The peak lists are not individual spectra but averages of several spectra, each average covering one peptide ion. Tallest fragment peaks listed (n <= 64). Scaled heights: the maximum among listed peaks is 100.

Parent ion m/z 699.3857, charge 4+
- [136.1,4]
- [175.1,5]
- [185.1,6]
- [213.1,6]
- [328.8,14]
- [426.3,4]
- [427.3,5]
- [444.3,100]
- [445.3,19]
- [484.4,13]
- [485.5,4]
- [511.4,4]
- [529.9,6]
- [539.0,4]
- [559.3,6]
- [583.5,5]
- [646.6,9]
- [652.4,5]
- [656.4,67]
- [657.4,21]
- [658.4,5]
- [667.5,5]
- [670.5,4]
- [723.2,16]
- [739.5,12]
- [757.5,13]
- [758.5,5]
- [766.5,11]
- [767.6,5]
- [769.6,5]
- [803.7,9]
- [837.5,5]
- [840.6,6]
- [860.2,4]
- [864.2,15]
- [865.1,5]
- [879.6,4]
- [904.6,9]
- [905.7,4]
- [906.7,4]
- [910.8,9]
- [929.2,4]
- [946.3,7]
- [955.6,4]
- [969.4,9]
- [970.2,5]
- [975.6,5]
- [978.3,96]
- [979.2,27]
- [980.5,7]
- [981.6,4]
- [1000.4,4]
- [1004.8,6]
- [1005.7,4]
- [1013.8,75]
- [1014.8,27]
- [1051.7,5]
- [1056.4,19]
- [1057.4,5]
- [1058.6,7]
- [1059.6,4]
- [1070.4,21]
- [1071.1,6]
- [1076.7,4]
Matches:
* RLVDVSSFATLVRPANLDALPDPTAR, 99%
Formula: C123H204N36O38 | Calculated monoisotopic mass: 2793.5137 Da | Share of listed intensity explained: 74% | Order not fixed by the main ion series: R1-D4, V12-R13, P14-N16, P23-A25
Identified fragments: y1 at 175.1, y6++ at 328.8, y4-H2O at 426.3, y4-NH3 at 427.3, y4 at 444.3, y4 isotope at 445.3, b4 at 484.4, b4 isotope at 485.5, y5 at 559.3, b5 at 583.5, y6 at 656.4, y6 isotope at 657.4, b6 at 670.5, b13++ at 723.2, b7-H2O at 739.5, b7 at 757.5, b7 isotope at 758.5, y7 at 769.6, y15++ at 803.7, y8 at 840.6, y16++ at 860.2, b16++ at 864.2, b8 at 904.6, b8 isotope at 905.7, y17++ at 910.8, y18++ at 946.3, y9 at 955.6, b18-H2O++ or b18-NH3++ at 969.4, b9 at 975.6, b18++ at 978.3, b19++ at 1013.8, b10-H2O at 1058.6, b20++ at 1070.4, b10 at 1076.7

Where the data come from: The origin of the sample is Zea mays. Tandem mass spectra were obtained by HCD. Fragment tolerance: 0.5 m/z.